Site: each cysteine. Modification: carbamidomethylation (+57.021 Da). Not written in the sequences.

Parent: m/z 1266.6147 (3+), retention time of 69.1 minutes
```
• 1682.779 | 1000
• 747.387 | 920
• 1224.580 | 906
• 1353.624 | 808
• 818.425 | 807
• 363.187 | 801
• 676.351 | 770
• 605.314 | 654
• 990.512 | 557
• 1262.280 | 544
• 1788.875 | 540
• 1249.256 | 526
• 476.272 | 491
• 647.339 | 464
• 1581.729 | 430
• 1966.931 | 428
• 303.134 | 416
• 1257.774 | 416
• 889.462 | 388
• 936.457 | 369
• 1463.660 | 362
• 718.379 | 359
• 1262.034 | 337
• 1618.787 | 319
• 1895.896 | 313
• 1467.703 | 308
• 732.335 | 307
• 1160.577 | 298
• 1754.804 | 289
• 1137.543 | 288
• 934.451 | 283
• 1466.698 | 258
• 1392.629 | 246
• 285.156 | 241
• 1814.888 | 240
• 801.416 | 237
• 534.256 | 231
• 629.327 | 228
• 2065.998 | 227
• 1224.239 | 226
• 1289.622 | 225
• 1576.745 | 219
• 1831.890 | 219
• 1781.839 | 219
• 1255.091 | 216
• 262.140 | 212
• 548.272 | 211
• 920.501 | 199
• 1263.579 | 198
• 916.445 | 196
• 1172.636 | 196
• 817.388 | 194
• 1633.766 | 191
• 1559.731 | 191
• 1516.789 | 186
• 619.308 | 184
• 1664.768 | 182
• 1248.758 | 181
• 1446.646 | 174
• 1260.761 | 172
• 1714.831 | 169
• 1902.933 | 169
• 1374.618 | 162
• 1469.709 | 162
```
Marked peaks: 262.14 = y2 +DK, 363.19 = y3 +T, 476.27 = y4 +I, 605.31 = y5 +E, 676.35 = y6 +A, 747.39 = y7 +A, 818.43 = y8 +A, 889.46 = y9 +A, 990.51 = y10 +T, 1137.54 = y11 +M[Oxidation], 1224.58 = y12 +S, 1353.62 = y13 +E, 1466.70 = y14 +L, 1581.73 = y15 +D, 1682.78 = y16 +T, 1781.84 = y17 +V, 1895.90 = y18 +N, 1966.93 = y19 +A, 2066.00 = y20 +V, 534.26 = b5, 647.34 = b6 +L, 718.38 = b7 +A, 934.45 = b9 +TD, 1263.58 = b13, 1392.63 = b14 +E, 1463.66 = b15 +A, 1576.75 = b16 +L, 1633.77 = b17 +G, 1831.89 = b19 +VV, 1902.93 = b20 +A, 1160.58 = y12-CH4SO, 1289.62 = y13-CH4SO, 1618.79 = y16-CH4SO, 1664.77 = y16-H2O, 629.33 = b6-H2O, 801.42 = b8-H2O, 916.45 = b9-H2O, 1374.62 = b14-H2O, 1446.65 = b15-NH3, 1559.73 = b16-NH3, 1714.83 = b18-H2O, 1814.89 = b19-NH3, 285.16 = VAN internal, 1467.70 = y14 13C
Best candidate: VAFTDLATDGGNTEALGVVANVTDLESM[Oxidation]TAAAAEITDK (0.99)
Formula: C160H261N41O63S
Matched intensity: 74%
Bonds covered: 28 of 37
Measured neutral mass: 3796.822 Da
Residues whose order the peaks leave open: V1-D5, T8-D9, G10-T13, D37-K38

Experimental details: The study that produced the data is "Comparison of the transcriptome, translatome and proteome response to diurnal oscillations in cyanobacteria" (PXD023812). The sample was sourced from Synechocystis sp. PCC 6803 substr. GT-I. The sample: strain: PCC 6803 substrain GT-I; material: cells; medium: BG-11; setting: turbidostat photobioreactor, artificial day-night light regime, 7% CO2. enzyme=trypsin. MS2 spectra: HCD, acquired on Q Exactive HF.